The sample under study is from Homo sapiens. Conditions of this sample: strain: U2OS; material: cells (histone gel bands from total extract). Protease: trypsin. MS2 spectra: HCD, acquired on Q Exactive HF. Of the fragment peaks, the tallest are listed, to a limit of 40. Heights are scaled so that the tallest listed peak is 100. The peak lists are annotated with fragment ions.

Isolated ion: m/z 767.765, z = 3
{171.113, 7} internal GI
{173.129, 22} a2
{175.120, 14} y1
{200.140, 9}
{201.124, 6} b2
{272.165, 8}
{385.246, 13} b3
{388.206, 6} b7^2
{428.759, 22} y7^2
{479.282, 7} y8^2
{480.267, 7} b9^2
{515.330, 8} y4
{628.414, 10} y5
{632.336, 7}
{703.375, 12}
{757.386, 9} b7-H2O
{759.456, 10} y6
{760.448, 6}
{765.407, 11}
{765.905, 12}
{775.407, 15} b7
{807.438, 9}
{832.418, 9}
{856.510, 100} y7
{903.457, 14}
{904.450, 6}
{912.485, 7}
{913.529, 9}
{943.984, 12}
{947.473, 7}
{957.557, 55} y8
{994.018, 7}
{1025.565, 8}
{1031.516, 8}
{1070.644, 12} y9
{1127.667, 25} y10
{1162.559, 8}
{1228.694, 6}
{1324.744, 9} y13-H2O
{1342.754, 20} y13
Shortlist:
* TVK(+56.03)SVGM(+15.99)IAGGTGITPMLQVIR [0.90]
Explained intensity: 68%
Cleavages seen: 12 of 21
Protein: NADH-cytochrome b5 reductase 3 (CYB5R3, P00387)
Residues: 171-192
Neutral mass: 2300.273 Da
Stretches of unproven order: T1-V2, S4-M7, I8-A9, G10-T12, Q19-I21